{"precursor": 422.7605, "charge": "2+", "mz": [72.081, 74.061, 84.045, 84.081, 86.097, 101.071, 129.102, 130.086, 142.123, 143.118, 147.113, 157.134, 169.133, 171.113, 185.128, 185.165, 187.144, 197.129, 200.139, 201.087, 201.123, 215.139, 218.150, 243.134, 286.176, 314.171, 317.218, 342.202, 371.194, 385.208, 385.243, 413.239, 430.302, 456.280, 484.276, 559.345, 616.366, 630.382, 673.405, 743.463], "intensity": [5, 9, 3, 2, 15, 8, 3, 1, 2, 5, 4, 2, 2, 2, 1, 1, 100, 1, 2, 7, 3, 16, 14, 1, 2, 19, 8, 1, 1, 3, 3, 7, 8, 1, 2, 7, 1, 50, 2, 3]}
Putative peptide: TLAELVAK
P(correct): 99%
Monoisotopic mass: 843.5066 Da | Precursor error: -0.1 ppm | Bond coverage: 7 of 7 | Protein match: Putative CorA ion transporter (NVIE_000130, A0A060HFN9) | Position in protein: 182-189 | Organism: Nitrososphaera viennensis
Explained peaks:
- 147.113: y1
- 218.150: y2
- 317.218: y3
- 430.302: y4
- 559.345: y5
- 630.382: y6
- 743.463: y7
- 215.139: b2
- 286.176: b3
- 129.102: y1-H2O
- 130.086: y1-NH3
- 200.139: y2-H2O
- 201.123: y2-NH3
- 197.129: b2-H2O
- 74.061: a1
- 187.144: a2
- 143.118: internal VA-CO
- 157.134: internal LA-CO
- 171.113: internal VA
- 185.128: internal LA
- 201.087: internal AE
- 243.134: internal EL
- 314.171: internal LAE
- 342.202: internal ELV
- 413.239: internal AELV
- 72.081: V immonium
- 84.045: E-H2O immonium
- 84.081: K-NH3 immonium
- 86.097: L/I immonium

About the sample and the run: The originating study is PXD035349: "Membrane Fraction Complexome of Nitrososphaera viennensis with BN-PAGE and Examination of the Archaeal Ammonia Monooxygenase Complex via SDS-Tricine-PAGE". Sample organism: Nitrososphaera viennensis EN76. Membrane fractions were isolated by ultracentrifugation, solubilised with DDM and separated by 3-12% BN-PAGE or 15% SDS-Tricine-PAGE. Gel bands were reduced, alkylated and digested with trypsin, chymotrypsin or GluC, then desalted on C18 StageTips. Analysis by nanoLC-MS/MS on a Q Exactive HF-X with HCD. Experimental condition: strain: EN76; material: membrane fraction; medium: freshwater medium with ammonium chloride and pyruvate; setting: continuous bioreactor culture; extract: n-dodecyl-beta-D-maltoside solubilised membrane proteins, gel bands. Digestion was done with trypsin. Multiply charged fragments may be listed at their singly charged m/z, since the data were charge-deconvoluted.